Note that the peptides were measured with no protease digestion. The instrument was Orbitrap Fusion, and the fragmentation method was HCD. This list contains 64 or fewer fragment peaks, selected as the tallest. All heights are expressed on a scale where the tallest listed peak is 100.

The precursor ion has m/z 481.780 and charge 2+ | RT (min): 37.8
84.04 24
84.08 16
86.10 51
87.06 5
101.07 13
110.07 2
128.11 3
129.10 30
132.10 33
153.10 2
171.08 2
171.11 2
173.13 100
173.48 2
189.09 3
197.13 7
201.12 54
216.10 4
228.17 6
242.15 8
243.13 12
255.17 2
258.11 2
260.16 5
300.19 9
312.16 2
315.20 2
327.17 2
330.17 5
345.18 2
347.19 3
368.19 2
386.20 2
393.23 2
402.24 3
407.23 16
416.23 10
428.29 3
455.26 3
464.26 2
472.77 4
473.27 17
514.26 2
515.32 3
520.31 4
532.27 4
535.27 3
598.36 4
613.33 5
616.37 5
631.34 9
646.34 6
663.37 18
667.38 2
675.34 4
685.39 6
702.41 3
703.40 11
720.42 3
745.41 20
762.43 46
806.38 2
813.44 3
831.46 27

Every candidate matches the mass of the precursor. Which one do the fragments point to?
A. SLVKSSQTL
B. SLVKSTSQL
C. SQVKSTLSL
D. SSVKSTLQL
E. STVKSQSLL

Candidate B: SLVKSTSQL.

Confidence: confident, 99%
Ions assigned:
  132.10 y1
  260.16 y2
  347.19 y3
  535.27 y5
  663.37 y6
  762.43 y7
  201.12 b2
  300.19 b3
  428.29 b4
  515.32 b5
  616.37 b6
  703.40 b7
  831.46 b8
  416.23 b8(2+)
  242.15 y2-H2O
  243.13 y2-NH3
  330.17 y3-NH3
  646.34 y6-NH3
  745.41 y7-NH3
  598.36 b6-H2O
  685.39 b7-H2O
  813.44 b8-H2O
  407.23 b8-H2O(2+)
  173.13 a2
  472.77 precursor-H2O(2+)
  473.27 precursor-NH3(2+)
  171.08 internal ST-H2O
  189.09 internal ST
  216.10 internal SQ
  228.17 internal VK
  315.20 internal VKS
  84.04 Imm-Q-NH3
  84.08 Imm-K-NH3
  86.10 Imm-L/I
  101.07 Imm-Q